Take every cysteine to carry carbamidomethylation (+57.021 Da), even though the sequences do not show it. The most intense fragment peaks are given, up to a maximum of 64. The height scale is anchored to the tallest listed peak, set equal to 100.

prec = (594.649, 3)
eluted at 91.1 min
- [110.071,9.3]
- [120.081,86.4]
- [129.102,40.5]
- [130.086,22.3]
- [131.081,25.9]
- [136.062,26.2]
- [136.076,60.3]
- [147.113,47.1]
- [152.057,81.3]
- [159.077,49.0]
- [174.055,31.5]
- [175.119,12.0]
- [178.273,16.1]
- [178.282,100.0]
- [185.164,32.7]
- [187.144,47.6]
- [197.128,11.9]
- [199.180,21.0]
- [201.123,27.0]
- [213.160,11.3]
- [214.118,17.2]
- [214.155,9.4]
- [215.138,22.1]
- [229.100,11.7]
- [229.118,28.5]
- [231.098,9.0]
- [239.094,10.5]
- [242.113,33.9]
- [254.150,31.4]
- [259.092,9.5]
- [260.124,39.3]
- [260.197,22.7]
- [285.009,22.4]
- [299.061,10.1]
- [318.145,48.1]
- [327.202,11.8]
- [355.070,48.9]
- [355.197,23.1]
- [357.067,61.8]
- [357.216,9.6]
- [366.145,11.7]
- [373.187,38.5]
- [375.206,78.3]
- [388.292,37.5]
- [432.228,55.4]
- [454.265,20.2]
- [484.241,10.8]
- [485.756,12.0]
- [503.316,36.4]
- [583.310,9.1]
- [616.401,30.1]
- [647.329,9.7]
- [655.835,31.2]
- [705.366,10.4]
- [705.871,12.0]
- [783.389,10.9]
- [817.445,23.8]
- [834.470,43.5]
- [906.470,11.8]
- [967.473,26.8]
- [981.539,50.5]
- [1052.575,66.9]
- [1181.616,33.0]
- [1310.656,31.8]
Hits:
- TGTLVEEAFW(diox)IDKIK: 0.90
Mods: dioxidation on W10
Molecular formula: C82H128N18O26
Precursor neutral mass: 1780.925 Da
Assignments:
mz,ion
147.113,y1 +K
260.197,y2 +I
388.292,y3 +K
503.316,y4 +D
616.401,y5 +I
834.470,y6 +W(diox)
981.539,y7 +F
1052.575,y8 +A
1181.616,y9 +E
1310.656,y10 +E
655.835,y10^2+
705.366,y11^2+ +V
159.077,b2 +TG
260.124,b3 +T
129.102,y1-H2O
130.086,y1-NH3
817.445,y6-NH3
647.329,y10-NH3^2+
242.113,b3-H2O
355.197,b4-H2O
454.265,b5-H2O
583.310,b6-H2O
783.389,b8-H2O
131.081,a2
185.164,int LV-CO
187.144,int TL-CO
197.128,int TL-H2O
201.123,int VE-CO
213.160,int LV
215.138,int TL
229.118,int VE
231.098,int EE-CO
259.092,int EE
366.145,int FW(diox)
120.081,imm(F)
705.871,y11^2+ 13C

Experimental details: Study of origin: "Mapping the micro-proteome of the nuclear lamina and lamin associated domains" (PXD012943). Taxonomy: Mus musculus. Enzyme: trypsin. MS2 spectra: HCD, acquired on LTQ Orbitrap.